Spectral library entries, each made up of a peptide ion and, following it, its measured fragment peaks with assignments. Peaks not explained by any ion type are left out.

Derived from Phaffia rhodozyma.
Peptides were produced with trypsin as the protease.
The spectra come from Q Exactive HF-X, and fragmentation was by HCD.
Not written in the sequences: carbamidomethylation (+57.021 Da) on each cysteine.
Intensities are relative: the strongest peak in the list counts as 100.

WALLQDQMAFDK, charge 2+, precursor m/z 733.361
	[120.081,4] [F immonium]
	[129.102,5] [y1-H2O]
	[130.086,3] [y1-NH3]
	[147.113,9] [y1]
	[157.133,2] [internal-AL-CO]
	[159.092,47] [W immonium]
	[185.128,3] [internal-AL]
	[199.180,11] [internal-LL-CO]
	[227.175,5] [internal-LL]
	[230.129,40] [a2]
	[242.150,4] [internal-LQ]
	[244.093,6] [internal-QD]
	[258.123,100] [b2]
	[262.139,13] [y2]
	[371.207,38] [b3]
	[372.151,4] [internal-QDQ]
	[375.133,4] [internal-DQM]
	[409.208,17] [y3]
	[446.170,5] [internal-DQMA]
	[456.296,3] [a4]
	[480.245,18] [y4]
	[482.712,3] [y8-H2O 2+]
	[484.291,3] [b4]
	[611.285,12] [y5]
	[722.317,7] [y6-NH3]
	[724.845,3] [p-NH3 2+]
	[739.344,11] [y6]
	[854.371,26] [y7]
	[964.418,5] [y8-H2O]
	[965.403,18] [y8-NH3]
	[982.429,30] [y8]
	[1095.514,37] [y9]
	[1208.598,28] [y10]
	[1279.635,14] [y11]
Match confidence: 99%

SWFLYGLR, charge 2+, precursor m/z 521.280
	[120.081,10] [F immonium]
	[136.076,2] [Y immonium]
	[158.092,2] [y1-NH3]
	[159.091,4] [W immonium]
	[171.113,1] [internal-GL]
	[175.119,10] [y1]
	[233.165,5] [internal-FL-CO]
	[246.123,62] [a2]
	[256.108,2] [b2-H2O]
	[261.159,3] [internal-FL]
	[271.175,2] [y2-NH3]
	[274.118,55] [b2]
	[328.197,4] [y3-NH3]
	[334.176,2] [internal-LYG]
	[345.224,11] [y3]
	[421.186,8] [b3]
	[469.250,1] [y7-NH3 2+]
	[481.244,2] [internal-FLYG]
	[491.261,6] [y4-NH3]
	[508.288,31] [y4]
	[604.345,2] [y5-NH3]
	[621.371,36] [y5]
	[751.413,3] [y6-NH3]
	[768.439,100] [y6]
Match confidence: 99%